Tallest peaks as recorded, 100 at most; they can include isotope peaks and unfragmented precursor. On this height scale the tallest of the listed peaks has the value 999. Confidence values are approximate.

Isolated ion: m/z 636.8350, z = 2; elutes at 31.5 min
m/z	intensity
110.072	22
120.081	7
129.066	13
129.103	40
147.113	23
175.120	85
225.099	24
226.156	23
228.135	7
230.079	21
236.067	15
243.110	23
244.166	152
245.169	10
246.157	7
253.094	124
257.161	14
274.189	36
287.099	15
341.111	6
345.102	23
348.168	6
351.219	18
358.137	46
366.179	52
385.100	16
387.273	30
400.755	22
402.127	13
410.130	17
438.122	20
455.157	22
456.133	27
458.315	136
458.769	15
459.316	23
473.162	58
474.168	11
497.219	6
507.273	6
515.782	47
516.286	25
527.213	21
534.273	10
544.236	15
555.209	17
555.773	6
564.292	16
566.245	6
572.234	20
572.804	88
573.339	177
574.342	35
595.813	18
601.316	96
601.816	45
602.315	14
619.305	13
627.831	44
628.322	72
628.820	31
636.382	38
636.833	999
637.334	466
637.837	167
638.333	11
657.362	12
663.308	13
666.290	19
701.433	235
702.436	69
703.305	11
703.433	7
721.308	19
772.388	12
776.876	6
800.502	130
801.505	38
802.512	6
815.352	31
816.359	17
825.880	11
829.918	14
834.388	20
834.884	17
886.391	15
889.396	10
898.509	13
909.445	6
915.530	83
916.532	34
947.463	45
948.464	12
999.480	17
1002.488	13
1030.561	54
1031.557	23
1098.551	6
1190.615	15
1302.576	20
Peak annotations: y(1) = 175.120; y(2) = 274.189; y(3) = 387.273; y(4) = 458.315; y(5) = 573.339; y(6) = 701.433; y(6)(2+) = 351.219; y(7) = 800.502; y(7)(2+) = 400.755; y(8) = 915.530; y(9) = 1030.561; y(9)(2+) = 515.782; y(10)(2+) = 572.804; y(11)(2+) = 601.316; b(2) = 129.066; b(3) = 243.110; b(4) = 358.137; b(5) = 473.162; b(6) = 572.234; b(8) = 815.352; b(9) = 886.391; b(10) = 999.480; b(11) = 1098.551; y(2)-17 = 257.161; y(8)-17 = 898.509; y(9)-17(2+) = 507.273; y(10)-17(2+) = 564.292; b(3)-18 = 225.099; b(4)-17 = 341.111; b(5)-18 = 455.157; b(5)-17 = 456.133; b(6)-17 = 555.209; a(6) = 544.236; parent-18(2+) = 627.831; parent-17(2+) = 628.322; parent(2+) = 636.833; int. ND = 230.079; int. GND = 287.099; int. NDD = 345.102; int. GNDD = 402.127; y(4)+i = 459.316; b(5)+i = 474.168; y(9)(2+)+i = 516.286; y(5)+i = 574.342; y(11)(2+)+i = 601.816; y(11)(2+)+2i = 602.315; parent-17(2+)+i = 628.820; parent(2+)+i = 637.334; parent(2+)+2i = 637.837; parent(2+)+3i = 638.333; y(6)+i = 702.436; y(6)+2i = 703.433; y(7)+i = 801.505; y(7)+2i = 802.512; b(8)+i = 816.359; y(8)+i = 916.532; y(9)+i = 1031.557
Top hit: AGNDDVKDAIVR [confident, 99%]
Mods: none
Molecular formula: C52H89N17O20
Bond coverage: 11 of 11
Protein: Armadillo repeat-containing protein 6 (ARMC6, Q6NXE6)
Residues: 355-366
Species: Homo sapiens
Measured neutral mass: 1271.655 Da
Order not shown by the fragments: none
Probable second peptide in the scan: DHIMSHPALHDALNDPK, 3+, precursor 637.65. Ions: y(1) = 147.113; y(2) = 244.166; b(2) = 253.094; b(3) = 366.179; b(4) = 497.219; y(6) = 657.362; b(6) = 721.308; y(7) = 772.388; y(8) = 909.445; b(9) = 1002.488; y(11) = 1190.615

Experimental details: The sample originates from Homo sapiens. Fragmentation was done with HCD.